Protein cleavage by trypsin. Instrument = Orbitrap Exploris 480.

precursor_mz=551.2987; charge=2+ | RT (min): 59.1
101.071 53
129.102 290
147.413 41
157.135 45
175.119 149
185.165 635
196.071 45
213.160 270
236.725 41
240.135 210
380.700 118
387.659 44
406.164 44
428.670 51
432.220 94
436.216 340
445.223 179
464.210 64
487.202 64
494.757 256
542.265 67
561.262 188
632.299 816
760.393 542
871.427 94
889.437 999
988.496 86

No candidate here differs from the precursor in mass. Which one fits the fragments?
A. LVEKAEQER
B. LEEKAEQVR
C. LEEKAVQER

Candidate A: LVEKAEQER.

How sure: 0.99
Peak identities: 101.071 imm(Q); 175.119 y1; 185.165 a2; 213.160 b2; 380.700 y6²⁺; 432.220 y3; 436.216 y7-H2O²⁺; 445.223 y7²⁺; 494.757 y8²⁺; 561.262 y4; 632.299 y5; 760.393 y6; 871.427 y7-H2O; 889.437 y7; 988.496 y8